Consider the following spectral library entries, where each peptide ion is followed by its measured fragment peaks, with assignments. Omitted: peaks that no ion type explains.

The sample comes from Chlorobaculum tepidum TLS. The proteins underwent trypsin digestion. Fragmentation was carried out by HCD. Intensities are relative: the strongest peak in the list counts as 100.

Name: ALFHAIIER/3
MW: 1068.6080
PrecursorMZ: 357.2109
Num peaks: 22
181.108 12 HA-CO internal
185.128 8 b(2)
199.180 7 II-CO internal
209.103 26 HA internal
215.139 6 IE-CO internal
227.175 4 II internal
243.133 7 IE internal
257.139 18 FH-CO internal
285.134 51 FH internal
287.135 14 y(2)-NH3
298.211 5 AII internal
304.161 9 y(2)
322.187 5 HAI internal
360.711 5 y(6)-H2O++
369.716 31 y(6)++
398.218 5 LFH internal
400.219 7 y(3)-NH3
417.245 12 y(3)
469.253 6 b(4)
530.329 37 y(4)
601.367 100 y(5)
738.425 14 y(6)
Reliability: secure

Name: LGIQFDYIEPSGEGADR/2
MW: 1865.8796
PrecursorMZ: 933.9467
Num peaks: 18
185.092 4 PS internal
242.149 10 IQ internal
276.134 6 QF internal
284.196 7 b(3)
299.171 14 GIQ internal
391.161 8 QFD internal
412.255 7 b(4)
418.205 15 y(4)
604.266 7 y(6)
771.322 5 y(8)-NH3
788.352 100 y(8)
837.417 5 b(7)
899.384 11 y(9)-H2O
917.394 43 y(9)
1030.477 33 y(10)
1193.540 43 y(11)
1308.568 41 y(12)
1455.636 46 y(13)
Reliability: secure